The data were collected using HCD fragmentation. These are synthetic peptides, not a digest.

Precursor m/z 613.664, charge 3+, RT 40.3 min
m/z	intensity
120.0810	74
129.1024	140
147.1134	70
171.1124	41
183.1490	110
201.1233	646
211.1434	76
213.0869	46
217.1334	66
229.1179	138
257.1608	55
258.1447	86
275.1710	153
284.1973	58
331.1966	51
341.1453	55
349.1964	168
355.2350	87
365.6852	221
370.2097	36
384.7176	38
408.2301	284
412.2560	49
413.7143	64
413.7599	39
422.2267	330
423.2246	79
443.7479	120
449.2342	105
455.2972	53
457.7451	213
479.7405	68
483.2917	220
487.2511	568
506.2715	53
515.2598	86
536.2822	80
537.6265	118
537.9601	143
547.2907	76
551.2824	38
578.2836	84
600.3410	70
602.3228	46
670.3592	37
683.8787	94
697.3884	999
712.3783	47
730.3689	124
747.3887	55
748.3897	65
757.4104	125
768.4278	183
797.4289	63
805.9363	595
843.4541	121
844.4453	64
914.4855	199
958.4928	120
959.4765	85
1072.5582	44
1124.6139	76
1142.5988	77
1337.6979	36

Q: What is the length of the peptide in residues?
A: Number of residues: 16.

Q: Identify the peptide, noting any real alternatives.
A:
1. DLPFTRNNLAPLPDQK, 99%

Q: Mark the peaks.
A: 697.3884: y6; 201.1233: a2; 805.9363: y14(2+); 487.2511: y4; 768.4278: y7; 349.1964: y6(2+); 275.1710: y2; 537.9601: y14(3+) isotope; 129.1024: y1-18; 229.1179: b2; 757.4104: y13(2+); 730.3689: int(PFTRNN); 537.6265: y14(3+); 183.1490: int(LP-28); 683.8787: y12(2+); 258.1447: y2-17; 536.2822: b9(2+); 423.2246: int(PLPD); 1142.5988: b10; 211.1434: int(LP); 120.0810: imm(F); 147.1134: y1; 600.3410: y5; 479.7405: b8(2+); 413.7143: b7-18(2+); 844.4453: b7; 797.4289: y14-17(2+); 257.1608: y2-18; 341.1453: int(PDQ); 712.3783: b6-18; 213.0869: int(PD); 384.7176: y7(2+); 551.2824: int(PLPDQ)